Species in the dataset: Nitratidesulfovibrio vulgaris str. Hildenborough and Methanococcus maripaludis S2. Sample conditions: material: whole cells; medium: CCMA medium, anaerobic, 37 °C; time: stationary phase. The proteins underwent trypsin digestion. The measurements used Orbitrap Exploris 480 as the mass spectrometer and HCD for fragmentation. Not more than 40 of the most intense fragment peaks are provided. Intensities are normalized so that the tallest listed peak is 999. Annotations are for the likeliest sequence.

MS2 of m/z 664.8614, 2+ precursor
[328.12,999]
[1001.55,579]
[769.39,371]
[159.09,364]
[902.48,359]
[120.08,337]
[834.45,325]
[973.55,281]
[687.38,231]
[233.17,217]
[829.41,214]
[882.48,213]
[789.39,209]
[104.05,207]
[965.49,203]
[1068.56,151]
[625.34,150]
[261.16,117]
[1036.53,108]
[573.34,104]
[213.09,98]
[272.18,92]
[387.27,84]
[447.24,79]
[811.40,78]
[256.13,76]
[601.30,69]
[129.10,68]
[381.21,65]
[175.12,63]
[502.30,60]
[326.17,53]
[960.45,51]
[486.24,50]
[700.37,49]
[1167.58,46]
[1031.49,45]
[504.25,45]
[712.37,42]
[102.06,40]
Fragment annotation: {"y3": 381.21, "y5": 625.34, "y6": 712.37, "y7": 769.39, "y8": 882.48, "y9": 1068.56, "b2": 261.16, "b3": 447.24, "y1-H2O": 129.10, "a2": 233.17, "Imm-F": 120.08, "Imm-W": 159.09}
Best hit: LFWLGSPFFSK
Match confidence: high, 99%
Chemical formula: C69H93N13O14 | Theoretical neutral mass: 1327.6965 Da | Mass error: +8.8 ppm | Intensity explained: 31% | Bonds covered: 6 of 10 | Protein: Spore protein YkvP/CgeB glycosyl transferase-like domain-containing protein (Dvul_1664, A0A0H3A8P5) | Protein positions: 57-67 | Protein's organism: Nitratidesulfovibrio vulgaris | Measured neutral mass: 1327.708 Da | Order taken from the database: L1-F2, P7-F8, F9-K11